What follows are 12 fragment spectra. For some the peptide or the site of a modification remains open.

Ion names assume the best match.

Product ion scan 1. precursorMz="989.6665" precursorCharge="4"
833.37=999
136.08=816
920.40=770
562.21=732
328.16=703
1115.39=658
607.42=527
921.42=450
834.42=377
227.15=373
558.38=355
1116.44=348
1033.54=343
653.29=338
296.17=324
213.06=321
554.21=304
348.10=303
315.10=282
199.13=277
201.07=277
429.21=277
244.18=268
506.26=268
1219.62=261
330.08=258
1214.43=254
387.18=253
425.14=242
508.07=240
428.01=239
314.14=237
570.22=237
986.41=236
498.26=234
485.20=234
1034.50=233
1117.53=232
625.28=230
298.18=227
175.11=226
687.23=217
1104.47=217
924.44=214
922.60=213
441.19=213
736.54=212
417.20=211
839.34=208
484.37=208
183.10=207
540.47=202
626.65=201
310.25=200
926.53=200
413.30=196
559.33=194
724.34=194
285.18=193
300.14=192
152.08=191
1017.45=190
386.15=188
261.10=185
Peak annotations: no ion series assigned
Candidates, best first: no confident match

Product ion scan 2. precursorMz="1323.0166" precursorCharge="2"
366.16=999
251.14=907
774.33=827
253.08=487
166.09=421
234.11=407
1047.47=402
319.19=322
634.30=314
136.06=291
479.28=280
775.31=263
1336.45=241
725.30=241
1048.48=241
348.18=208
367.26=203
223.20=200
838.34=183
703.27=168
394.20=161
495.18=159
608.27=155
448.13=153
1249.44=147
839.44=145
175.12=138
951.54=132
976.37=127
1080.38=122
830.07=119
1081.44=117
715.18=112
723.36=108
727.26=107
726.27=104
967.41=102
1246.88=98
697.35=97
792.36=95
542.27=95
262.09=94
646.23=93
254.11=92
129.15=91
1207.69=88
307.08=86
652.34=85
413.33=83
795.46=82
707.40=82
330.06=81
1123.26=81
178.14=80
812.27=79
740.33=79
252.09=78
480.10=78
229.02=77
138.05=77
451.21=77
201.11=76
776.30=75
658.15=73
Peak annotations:
175.12 → y1+
262.09 → y2+
319.19 → y3+
448.13 → y4+
634.30 → y6+
251.14 → b2+
366.16 → b3+
479.28 → b4+
608.27 → b5+
723.36 → b6+
838.34 → b7+
951.54 → b8+
1080.38 → b9+
830.07 → b15++
703.27 → y7-H3PO4+
774.33 → y8-H3PO4+
976.37 → y10-H3PO4+
1047.47 → y11-H3PO4+
1249.44 → y13-H3PO4+
1336.45 → y14-H3PO4+
348.18 → b3-H2O+
223.20 → a2+
451.21 → a4+
367.26 → b3+ iso1
480.10 → b4+ iso1
775.31 → y8-H3PO4+ iso1
1048.48 → y11-H3PO4+ iso1
Candidates, best first:
- IHDLEDDLEMSSDASDAS(ph)GEEGSR (prob. 80%)
- IHDLEDDLEMSSDAS(ph)DASGEEGSR (prob. 15%)

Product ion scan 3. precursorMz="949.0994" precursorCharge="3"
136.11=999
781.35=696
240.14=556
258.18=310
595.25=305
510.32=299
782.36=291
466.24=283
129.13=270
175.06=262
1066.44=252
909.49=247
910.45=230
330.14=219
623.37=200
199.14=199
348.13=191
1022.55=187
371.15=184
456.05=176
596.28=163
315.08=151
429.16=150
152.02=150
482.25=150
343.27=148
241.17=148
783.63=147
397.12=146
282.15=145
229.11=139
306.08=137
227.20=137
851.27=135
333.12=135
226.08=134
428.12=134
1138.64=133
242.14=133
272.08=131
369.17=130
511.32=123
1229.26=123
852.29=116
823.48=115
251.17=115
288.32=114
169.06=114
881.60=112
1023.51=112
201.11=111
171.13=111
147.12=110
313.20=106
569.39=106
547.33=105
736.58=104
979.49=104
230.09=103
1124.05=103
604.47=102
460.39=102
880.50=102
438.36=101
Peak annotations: no ion series assigned
Candidates, best first: none found

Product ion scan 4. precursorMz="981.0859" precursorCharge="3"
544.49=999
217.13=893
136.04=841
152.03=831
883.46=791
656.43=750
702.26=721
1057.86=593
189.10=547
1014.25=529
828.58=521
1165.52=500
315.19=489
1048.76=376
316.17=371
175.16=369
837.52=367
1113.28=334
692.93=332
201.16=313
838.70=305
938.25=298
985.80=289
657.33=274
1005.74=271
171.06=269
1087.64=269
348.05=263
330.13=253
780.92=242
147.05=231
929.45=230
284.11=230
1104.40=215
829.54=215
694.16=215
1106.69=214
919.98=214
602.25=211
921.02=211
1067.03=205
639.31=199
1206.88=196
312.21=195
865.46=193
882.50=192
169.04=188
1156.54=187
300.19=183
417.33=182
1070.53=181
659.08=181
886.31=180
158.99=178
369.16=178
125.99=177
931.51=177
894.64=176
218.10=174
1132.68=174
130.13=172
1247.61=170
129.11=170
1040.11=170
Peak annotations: no ion series assigned
Candidates, best first: no reliable match

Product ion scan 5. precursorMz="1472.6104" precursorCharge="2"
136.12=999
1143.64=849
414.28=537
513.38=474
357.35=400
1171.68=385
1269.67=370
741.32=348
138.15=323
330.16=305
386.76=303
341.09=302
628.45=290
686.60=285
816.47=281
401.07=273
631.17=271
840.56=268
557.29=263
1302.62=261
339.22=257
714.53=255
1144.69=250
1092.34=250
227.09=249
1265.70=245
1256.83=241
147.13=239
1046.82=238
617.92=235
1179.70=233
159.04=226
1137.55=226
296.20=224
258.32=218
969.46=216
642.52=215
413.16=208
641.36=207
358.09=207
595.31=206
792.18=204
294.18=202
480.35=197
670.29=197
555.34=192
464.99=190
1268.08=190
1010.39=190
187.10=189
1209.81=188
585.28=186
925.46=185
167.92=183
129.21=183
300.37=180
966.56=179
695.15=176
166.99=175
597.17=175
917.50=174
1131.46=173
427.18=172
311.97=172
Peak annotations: no ion series assigned
Candidates, best first: unknown

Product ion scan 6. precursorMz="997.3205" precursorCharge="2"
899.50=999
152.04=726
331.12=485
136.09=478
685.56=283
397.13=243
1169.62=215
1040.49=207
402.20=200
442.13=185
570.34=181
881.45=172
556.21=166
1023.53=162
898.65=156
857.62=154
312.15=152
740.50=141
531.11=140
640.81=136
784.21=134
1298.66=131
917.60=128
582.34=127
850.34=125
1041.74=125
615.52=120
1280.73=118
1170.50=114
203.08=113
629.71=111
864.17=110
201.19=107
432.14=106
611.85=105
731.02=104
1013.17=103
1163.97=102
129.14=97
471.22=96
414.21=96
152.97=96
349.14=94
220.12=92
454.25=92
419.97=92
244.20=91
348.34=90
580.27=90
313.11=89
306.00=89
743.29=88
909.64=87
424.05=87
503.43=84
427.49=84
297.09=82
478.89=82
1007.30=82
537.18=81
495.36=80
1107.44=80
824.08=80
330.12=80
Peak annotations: no ion series assigned
Candidates, best first: no confident match

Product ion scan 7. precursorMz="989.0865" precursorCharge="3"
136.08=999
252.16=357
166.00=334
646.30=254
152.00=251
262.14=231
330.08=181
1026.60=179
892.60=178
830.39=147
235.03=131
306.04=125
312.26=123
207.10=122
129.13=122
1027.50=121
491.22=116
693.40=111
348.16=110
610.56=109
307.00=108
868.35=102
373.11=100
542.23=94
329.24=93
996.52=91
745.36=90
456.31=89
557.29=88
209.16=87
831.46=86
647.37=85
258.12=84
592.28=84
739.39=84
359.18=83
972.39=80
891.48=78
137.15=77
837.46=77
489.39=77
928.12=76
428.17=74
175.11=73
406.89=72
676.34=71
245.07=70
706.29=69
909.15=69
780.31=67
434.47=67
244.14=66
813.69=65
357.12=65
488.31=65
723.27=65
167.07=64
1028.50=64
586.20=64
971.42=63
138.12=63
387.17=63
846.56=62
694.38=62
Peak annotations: no ion series assigned
Candidates, best first: no peptide assigned

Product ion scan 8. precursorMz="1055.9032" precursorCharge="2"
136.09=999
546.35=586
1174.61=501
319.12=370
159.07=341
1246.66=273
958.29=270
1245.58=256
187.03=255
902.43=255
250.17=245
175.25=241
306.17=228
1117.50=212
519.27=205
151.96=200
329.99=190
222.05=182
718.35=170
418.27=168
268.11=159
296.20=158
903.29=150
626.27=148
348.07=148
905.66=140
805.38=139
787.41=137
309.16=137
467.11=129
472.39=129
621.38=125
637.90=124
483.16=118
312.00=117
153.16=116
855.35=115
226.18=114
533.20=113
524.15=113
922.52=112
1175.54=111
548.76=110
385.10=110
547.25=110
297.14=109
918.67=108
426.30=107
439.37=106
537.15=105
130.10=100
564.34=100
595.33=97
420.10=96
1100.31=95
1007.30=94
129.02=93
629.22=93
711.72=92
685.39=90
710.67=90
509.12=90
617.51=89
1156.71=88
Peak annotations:
175.25 → y1+
319.12 → y3+
418.27 → y4+
546.35 → y6+
718.35 → y8+
805.38 → y9+
187.03 → b2+
787.41 → y9-H2O+
902.43 → y10-H2O+
1117.50 → y12-H3PO4+
1174.61 → y13-H3PO4+
1245.58 → y14-H3PO4+
621.38 → b6-H2O+
159.07 → a2+
524.15 → a5+
547.25 → y6+ iso1
903.29 → y10-H2O+ iso1
1175.54 → y13-H3PO4+ iso1
Candidates, best first:
- SVST(ph)PSEAGS(ph)QDSGDGAVGSR (prob. 40%)
- SVST(ph)PSEAGSQDS(ph)GDGAVGSR (prob. 15%)
- SVS(ph)TPSEAGS(ph)QDSGDGAVGSR (prob. 15%)
- SVSTPS(ph)EAGS(ph)QDSGDGAVGSR (prob. 10%)

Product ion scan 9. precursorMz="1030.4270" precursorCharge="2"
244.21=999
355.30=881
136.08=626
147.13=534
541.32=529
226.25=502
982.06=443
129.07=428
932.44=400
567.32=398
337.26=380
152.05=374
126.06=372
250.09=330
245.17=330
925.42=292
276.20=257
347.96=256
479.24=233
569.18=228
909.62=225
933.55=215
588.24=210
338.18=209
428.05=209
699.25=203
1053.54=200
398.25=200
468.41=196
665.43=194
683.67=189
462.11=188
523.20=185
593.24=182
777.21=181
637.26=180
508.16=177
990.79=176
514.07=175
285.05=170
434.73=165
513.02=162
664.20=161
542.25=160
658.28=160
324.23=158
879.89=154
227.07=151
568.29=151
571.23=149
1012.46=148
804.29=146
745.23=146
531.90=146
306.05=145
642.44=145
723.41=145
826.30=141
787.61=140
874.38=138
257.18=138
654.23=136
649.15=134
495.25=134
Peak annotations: no ion series assigned
Candidates, best first: no confident match

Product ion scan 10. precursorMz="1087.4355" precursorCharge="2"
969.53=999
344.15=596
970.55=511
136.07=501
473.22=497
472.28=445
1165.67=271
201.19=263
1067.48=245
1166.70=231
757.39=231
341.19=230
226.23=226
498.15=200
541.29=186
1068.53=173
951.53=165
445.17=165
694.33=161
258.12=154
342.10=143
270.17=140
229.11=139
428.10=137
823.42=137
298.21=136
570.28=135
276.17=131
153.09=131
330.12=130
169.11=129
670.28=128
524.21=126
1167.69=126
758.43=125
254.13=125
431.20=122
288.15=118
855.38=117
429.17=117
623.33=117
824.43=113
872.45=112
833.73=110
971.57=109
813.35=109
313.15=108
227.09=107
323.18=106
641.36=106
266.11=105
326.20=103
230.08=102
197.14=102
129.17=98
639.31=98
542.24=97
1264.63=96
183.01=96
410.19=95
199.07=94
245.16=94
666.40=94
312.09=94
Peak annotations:
276.17 → y2+
472.28 → y4+
855.38 → y7+
1067.48 → y9+
129.17 → y1-H2O+
541.29 → y5-H3PO4+
670.28 → y6-H3PO4+
757.39 → y7-H3PO4+
872.45 → y8-H3PO4+
969.53 → y9-H3PO4+
1165.67 → y11-H3PO4+
254.13 → b3-H2O+
341.19 → b4-H3PO4+
813.35 → b8-H3PO4+
639.31 → y5+ or a6+
758.43 → y7-H3PO4+ iso1
Candidates, best first:
- ASLS(ph)PMDEPVPDSES(ph)PVEK (prob. 85%)
- AS(ph)LSPMDEPVPDSES(ph)PVEK (prob. 10%)
Modified residues: phosphorylation on S4 and phosphorylation on S15
Monoisotopic mass: 2172.8575 Da
Error: -0.5 ppm
Residues the ladder does not order: A1-V10, P11-D12, S13-S15, P16-V17, E18-K19

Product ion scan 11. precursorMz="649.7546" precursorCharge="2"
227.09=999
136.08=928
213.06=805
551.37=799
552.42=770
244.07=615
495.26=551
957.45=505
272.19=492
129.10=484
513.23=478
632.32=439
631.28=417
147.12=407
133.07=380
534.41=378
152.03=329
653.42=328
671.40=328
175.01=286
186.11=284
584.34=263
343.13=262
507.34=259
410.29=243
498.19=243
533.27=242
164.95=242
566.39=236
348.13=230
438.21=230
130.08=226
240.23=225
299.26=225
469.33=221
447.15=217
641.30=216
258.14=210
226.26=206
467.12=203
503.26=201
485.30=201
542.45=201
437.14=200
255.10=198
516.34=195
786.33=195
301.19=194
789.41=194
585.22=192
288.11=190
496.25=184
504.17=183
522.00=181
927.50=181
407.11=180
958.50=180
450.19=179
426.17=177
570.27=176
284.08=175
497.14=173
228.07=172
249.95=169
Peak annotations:
175.01 → y1+
272.19 → y2+
343.13 → y3+
244.07 → b2+
301.19 → b3+
255.10 → y2-NH3+
426.17 → y4-H3PO4+
513.23 → y5-H3PO4+
584.34 → y6-H3PO4+
671.40 → y7-H3PO4+
786.33 → y8-H3PO4+
957.45 → y10-H3PO4+
227.09 → b2-NH3+
284.08 → b3-NH3+
958.50 → y10-H3PO4+ iso1
Candidates, best first:
- DQGNDSAST(ph)APR (prob. 65%)
- DQGNDSAS(ph)TAPR (prob. 35%)

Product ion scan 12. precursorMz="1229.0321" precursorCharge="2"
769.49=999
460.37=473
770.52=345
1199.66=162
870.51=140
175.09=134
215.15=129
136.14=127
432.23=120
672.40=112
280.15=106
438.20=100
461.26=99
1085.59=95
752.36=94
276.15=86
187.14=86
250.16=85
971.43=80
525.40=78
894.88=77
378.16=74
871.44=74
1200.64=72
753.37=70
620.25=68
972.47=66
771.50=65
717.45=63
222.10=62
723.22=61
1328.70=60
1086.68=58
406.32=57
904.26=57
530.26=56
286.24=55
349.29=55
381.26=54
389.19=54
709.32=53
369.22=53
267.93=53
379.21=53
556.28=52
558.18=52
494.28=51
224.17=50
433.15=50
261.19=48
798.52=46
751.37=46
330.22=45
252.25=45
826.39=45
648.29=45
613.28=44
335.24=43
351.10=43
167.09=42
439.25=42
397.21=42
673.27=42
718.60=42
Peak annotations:
175.09 → y1+
276.15 → y2+
389.19 → y3+
460.37 → y4+
672.40 → y6+
769.49 → y7+
870.51 → y8+
971.43 → y9+
1085.59 → y10+
1199.66 → y11+
1328.70 → y12+
215.15 → b2+
286.24 → b3+
751.37 → y7-H2O+
752.36 → y7-NH3+
369.22 → b4-H2O+
753.37 → b8-H3PO4+
187.14 → a2+
461.26 → y4+ iso1
673.27 → y6+ iso1
770.52 → y7+ iso1
871.44 → y8+ iso1
1200.64 → y11+ iso1
Candidates, best first:
- DVATSPIS(ph)PT(ph)ENNTTPPDALTR (prob. 35%)
- DVATS(ph)PIS(ph)PTENNTTPPDALTR (prob. 30%)
- DVATS(ph)PISPT(ph)ENNTTPPDALTR (prob. 15%)
- DVAT(ph)SPIS(ph)PTENNTTPPDALTR (prob. 10%)

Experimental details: Taxon: Mus musculus. MS used: Orbitrap Fusion Lumos. MS2 resolution: low (0.5 m/z tolerance).